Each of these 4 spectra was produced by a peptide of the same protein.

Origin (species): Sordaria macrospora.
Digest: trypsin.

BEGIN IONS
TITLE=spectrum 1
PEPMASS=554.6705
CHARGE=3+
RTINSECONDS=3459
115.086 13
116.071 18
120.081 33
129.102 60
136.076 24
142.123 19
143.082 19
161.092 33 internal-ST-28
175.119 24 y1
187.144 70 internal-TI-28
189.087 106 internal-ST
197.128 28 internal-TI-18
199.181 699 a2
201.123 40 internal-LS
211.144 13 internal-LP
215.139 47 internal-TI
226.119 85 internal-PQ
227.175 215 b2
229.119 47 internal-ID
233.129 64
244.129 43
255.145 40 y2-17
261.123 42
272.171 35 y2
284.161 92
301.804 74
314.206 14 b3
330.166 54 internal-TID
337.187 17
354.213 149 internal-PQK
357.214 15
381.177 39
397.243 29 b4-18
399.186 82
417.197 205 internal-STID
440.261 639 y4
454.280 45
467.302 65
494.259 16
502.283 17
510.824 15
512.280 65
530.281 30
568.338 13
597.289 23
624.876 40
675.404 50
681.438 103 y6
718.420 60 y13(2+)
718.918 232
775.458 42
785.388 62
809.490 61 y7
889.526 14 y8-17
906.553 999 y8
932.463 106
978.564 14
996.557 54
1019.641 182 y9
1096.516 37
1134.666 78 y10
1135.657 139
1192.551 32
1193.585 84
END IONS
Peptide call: LLSTIDLPQKIPAPR
Chance of being right: 99%

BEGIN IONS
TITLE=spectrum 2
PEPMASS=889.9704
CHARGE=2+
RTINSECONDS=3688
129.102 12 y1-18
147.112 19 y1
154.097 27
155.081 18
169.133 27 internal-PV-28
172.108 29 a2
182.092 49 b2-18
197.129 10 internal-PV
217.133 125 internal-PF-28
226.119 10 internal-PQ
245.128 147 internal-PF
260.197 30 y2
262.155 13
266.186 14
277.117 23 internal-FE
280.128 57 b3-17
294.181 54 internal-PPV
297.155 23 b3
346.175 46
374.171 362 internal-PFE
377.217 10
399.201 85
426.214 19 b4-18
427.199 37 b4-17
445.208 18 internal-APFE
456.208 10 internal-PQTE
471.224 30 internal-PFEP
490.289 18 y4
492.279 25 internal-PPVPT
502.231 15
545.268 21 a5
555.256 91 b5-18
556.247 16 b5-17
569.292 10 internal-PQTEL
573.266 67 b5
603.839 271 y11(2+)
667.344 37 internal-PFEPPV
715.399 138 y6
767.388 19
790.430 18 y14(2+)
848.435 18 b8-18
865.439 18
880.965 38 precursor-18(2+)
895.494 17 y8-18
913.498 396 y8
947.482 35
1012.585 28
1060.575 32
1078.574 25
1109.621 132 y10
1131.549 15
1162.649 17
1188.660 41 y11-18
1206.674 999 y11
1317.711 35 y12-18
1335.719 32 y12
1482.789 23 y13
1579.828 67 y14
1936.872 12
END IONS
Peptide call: QAPFEPPVPTPQTELK
Chance of being right: 99%

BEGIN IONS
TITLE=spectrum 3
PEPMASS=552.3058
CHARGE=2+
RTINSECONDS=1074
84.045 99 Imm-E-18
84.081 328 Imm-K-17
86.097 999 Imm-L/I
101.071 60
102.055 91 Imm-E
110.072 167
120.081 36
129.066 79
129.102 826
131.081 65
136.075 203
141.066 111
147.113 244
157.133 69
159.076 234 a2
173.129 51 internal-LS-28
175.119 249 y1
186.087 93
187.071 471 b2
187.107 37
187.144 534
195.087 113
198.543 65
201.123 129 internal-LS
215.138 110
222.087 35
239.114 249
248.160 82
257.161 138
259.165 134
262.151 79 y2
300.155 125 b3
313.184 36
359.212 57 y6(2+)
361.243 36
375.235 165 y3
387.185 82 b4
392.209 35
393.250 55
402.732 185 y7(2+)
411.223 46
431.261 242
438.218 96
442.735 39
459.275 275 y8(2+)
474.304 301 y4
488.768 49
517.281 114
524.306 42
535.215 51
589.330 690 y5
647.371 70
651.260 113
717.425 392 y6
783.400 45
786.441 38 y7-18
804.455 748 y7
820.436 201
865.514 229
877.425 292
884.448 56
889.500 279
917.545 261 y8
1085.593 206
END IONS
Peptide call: GELSKDVLSR
Chance of being right: 99%

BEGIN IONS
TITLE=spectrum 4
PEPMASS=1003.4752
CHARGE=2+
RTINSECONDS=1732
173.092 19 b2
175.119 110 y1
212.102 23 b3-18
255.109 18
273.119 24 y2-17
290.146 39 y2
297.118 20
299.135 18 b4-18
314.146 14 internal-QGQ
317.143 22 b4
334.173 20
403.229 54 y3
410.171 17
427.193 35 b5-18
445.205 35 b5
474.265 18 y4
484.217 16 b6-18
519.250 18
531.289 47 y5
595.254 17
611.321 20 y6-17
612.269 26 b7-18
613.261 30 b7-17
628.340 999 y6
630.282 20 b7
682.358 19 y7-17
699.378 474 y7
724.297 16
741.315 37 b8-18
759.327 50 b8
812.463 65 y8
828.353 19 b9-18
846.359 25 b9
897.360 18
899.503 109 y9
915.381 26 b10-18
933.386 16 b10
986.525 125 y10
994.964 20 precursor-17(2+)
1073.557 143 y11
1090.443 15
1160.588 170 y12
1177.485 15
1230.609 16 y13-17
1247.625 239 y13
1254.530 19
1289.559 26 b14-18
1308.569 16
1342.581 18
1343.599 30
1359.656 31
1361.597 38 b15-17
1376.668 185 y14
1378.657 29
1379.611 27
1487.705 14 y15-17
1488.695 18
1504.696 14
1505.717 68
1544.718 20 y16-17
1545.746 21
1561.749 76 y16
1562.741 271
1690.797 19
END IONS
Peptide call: ATGSQGQESSSSSIAPGALDR
Chance of being right: 99%

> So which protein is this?
Thiaminase-2/PQQC domain-containing protein (SMACR_01058, A0A8S8ZRV8).

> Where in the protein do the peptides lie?
QAPFEPPVPTPQTELK (16-31), GELSKDVLSR (68-77), LLSTIDLPQKIPAPR (96-110), ATGSQGQESSSSSIAPGALDR (312-332).

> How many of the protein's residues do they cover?
In residues: 62 of 466, or 13%.